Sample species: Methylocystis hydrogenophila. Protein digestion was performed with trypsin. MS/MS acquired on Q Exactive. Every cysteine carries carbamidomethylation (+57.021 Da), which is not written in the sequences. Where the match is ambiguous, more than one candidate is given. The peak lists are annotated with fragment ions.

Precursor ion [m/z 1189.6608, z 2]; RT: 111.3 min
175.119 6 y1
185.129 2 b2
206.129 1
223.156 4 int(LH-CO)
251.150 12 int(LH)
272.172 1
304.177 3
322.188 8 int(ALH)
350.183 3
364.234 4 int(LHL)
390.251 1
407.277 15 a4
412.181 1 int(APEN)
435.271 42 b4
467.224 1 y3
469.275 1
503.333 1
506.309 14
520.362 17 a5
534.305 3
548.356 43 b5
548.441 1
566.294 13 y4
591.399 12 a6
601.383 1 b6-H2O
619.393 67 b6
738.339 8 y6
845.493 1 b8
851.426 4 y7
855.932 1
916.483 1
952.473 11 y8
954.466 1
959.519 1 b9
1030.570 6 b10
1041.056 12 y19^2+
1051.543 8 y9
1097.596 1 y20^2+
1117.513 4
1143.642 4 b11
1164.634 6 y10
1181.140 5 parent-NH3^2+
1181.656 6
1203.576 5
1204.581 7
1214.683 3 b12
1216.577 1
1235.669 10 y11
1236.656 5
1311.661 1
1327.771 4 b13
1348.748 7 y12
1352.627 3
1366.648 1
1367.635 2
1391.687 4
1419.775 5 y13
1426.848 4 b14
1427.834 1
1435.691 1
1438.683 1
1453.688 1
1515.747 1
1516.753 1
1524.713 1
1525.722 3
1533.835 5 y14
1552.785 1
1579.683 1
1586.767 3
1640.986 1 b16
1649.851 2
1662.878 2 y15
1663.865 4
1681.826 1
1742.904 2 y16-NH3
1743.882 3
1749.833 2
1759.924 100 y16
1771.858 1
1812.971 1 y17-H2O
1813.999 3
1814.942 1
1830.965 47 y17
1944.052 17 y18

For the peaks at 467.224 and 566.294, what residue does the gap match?
Gap of 99.070 observed, consistent with residue mass 99.068 for valine (V).

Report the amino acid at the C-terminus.
The residue is arginine (R).

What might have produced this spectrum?
* LALHLAPENALAIVTLGDVYER (0.99)

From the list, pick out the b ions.
b2, b4, b5, b6, b8, b9, b10, b11, b12, b13, b14 and b16.

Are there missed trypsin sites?
The peptide contains none.

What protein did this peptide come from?
Tetratricopeptide repeat protein (F7D13_05225, A0ABX6ENP2, Methylocystis rosea), residues 289 to 310; it is shared, with other genes numbering 1.